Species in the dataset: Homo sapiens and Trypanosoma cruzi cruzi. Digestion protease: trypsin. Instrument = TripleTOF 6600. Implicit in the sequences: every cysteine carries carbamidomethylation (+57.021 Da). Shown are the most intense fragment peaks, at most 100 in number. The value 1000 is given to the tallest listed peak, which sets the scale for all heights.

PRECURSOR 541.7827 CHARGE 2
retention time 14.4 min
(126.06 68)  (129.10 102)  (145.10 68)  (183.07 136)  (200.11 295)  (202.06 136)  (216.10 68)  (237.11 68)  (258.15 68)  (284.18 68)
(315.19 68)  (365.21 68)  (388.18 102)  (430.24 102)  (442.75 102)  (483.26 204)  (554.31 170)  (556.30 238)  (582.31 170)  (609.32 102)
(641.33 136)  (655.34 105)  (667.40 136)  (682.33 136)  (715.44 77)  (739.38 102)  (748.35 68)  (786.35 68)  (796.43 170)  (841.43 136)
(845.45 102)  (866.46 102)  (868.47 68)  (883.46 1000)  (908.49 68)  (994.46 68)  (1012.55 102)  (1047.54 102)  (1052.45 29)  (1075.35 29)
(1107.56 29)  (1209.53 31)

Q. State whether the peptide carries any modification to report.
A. No, nothing to report.

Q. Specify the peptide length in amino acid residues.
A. Its length is 10 residues.

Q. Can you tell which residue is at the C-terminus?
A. Lysine (K)

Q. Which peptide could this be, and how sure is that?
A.
  AQSELAAHQK: secure

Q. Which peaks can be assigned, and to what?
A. y1-H2O at 129.10, b2 at 200.11, y2-NH3 at 258.15, y4 at 483.26, y5 at 554.31, y6 at 667.40, y7 at 796.43, y8 at 883.46

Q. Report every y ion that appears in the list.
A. y4, y5, y6, y7 and y8.